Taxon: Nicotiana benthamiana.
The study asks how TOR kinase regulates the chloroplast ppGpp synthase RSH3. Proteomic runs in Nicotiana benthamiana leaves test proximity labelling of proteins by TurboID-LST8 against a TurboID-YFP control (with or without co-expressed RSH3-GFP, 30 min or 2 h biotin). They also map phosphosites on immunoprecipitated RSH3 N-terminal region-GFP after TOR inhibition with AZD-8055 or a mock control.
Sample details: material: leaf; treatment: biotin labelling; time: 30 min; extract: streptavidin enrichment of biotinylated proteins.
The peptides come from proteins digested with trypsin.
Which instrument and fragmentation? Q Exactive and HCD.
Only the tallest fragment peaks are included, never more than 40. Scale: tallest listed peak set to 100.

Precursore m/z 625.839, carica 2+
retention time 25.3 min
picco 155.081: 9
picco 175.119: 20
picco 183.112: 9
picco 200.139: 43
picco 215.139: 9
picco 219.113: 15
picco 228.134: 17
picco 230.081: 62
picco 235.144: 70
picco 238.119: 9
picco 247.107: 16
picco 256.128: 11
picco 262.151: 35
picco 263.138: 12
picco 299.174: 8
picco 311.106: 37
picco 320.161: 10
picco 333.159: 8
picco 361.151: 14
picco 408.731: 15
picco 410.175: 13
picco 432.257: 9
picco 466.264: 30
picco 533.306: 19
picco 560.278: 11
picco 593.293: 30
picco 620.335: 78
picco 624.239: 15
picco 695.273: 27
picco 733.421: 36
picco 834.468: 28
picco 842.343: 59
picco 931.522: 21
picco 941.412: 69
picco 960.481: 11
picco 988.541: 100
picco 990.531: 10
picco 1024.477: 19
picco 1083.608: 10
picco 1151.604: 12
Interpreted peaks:
175.119 y1 +R
262.151 y2 +S
432.257 y4 +AV
533.306 y5 +T
620.335 y6 +S
733.421 y7 +L
834.468 y8 +T
931.522 y9 +P
466.264 y9++
988.541 y10 +G
1151.604 y11 +Y
263.138 b2 +VY
320.161 b3 +G
408.731 y8-H2O++
235.144 a2
155.081 internal GP
215.139 internal TL
238.119 internal GPT-H2O
256.128 internal GPT
What it could be: {"VYGPTLSTAVSR": "99%"}
Mods: none; Formula: C55H91N15O18; Calculated monoisotopic mass: 1249.6667 Da; Intensity explained: 51%; Bond coverage: 10 of 11; Residues the ladder does not order: A9-V10
Probably mixed in: YM(ox)VFAC(cam)SDSR (2+, m/z 626.26): b2 311.106, b3 410.175, y5 624.239, y6 695.273, y7 842.343, y8 941.412